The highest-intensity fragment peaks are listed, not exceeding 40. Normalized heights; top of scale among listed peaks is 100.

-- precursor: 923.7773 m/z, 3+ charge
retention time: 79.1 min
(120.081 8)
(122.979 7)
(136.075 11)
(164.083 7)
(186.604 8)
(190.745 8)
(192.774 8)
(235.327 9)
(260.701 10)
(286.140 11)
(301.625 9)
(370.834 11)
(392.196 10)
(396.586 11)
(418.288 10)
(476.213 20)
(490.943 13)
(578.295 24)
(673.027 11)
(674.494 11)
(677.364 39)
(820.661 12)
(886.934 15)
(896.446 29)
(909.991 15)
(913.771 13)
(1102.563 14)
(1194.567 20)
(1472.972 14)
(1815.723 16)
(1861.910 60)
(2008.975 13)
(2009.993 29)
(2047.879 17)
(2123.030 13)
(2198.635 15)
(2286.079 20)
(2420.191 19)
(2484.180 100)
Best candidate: DGIPTYNFAVAIDDHYM(ox)QISDVIR, probability 0.60
Matched peaks: {"y16": 1861.910, "y17": 2008.975, "y18": 2123.030, "y19": 2286.079, "y21": 2484.180, "b3": 286.140, "y15-H2O^2": 886.934, "y21-CH4SO": 2420.191, "int(PTYN)": 476.213, "immonium F": 120.081, "immonium Y": 136.075, "y17 isotope": 2009.993}

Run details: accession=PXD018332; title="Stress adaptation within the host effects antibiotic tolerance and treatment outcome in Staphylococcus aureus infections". Species of origin: Staphylococcus aureus. Conditions of this sample: extract: insoluble protein fraction, trypsin digest. The digestion used trypsin. Instrument for these spectra: Q Exactive.